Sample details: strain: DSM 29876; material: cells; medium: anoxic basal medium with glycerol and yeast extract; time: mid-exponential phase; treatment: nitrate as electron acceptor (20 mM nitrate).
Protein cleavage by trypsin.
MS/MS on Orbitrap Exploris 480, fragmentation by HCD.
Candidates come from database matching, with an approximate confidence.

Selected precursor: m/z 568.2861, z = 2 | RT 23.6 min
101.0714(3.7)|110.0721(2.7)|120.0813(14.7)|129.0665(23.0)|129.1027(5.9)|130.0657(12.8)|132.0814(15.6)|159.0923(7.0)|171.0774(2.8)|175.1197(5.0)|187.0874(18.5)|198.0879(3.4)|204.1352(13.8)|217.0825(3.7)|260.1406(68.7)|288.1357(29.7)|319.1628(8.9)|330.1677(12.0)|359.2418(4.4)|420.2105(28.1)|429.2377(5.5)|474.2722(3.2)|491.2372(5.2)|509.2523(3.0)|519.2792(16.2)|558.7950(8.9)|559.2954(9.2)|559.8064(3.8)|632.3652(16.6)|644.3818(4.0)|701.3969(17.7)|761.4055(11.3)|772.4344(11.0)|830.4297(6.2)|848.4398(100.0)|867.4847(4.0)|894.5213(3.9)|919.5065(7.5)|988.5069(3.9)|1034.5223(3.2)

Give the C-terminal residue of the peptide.
Lysine, written K.

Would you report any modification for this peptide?
Modifications to report: none.

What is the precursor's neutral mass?
1134.558 Da. Working: subtract the proton mass 1.00728 from the m/z, then multiply by 2.

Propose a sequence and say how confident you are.
TWSELVTDGK
Confidence in the match: secure
Runners-up: none in contention

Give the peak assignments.
848.4398: y8
260.1406: y5 2+
288.1357: b2
420.2105: y4
632.3652: y6
519.2792: y5
204.1352: y2
330.1677: SEL internal
761.4055: y7
319.1628: y3
159.0923: immonium W
830.4297: y8-H2O
129.1027: y1-H2O
429.2377: SELV internal
217.0825: SE internal
1034.5223: y9
509.2523: y9-NH3 2+

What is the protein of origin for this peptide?
Bacterial extracellular solute-binding protein (DEACI_0178, A0A8S0WDU3), residues 183 to 192.

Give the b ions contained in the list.
b2.

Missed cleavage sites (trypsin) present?
No.